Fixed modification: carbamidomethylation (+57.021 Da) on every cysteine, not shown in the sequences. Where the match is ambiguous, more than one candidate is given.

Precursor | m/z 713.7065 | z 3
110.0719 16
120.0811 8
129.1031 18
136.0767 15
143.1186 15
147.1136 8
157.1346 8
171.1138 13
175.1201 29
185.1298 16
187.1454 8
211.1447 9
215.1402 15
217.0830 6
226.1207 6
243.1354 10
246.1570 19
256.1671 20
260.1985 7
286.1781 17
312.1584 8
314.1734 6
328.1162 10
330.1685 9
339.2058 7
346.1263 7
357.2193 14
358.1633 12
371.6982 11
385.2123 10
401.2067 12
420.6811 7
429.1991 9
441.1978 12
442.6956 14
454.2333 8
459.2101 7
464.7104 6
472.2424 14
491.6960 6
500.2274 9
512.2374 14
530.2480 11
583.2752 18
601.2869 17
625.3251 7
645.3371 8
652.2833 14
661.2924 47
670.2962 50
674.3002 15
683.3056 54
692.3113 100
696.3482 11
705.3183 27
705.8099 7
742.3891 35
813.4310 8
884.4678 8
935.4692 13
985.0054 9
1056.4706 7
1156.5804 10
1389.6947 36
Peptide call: AVVSQAWREEVAAPGAVGGER
Match probability: 99%
Alternatives: none in contention
Mods: none; Elemental formula: C92H147N29O30; Share of listed intensity explained: 18%; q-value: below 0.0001; From protein: Protein FAM83H (FAM83H, Q6ZRV2); Protein positions: 763-783; Precursor neutral mass: 2138.098 Da
Peak identities:
- y1, 175.12
- y7, 645.34
- y8²⁺, 371.70
- y9, 813.43
- y10, 884.47
- y18²⁺, 935.47
- y19²⁺, 985.01
- b2, 171.11
- b4, 357.22
- b7, 742.39
- b10, 1156.58
- b4-H2O, 339.21
- a2, 143.12

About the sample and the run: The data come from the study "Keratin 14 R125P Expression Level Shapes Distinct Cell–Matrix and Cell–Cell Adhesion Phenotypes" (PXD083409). The sample was prepared from Homo sapiens. Recorded for this sample: material: integrin adhesion complexes from keratinocytes; time: 72 h culture; extract: DTBP-crosslinked integrin adhesion complex isolation, in-gel trypsin digestion. The protease here was trypsin. Acquired on Q Exactive HF.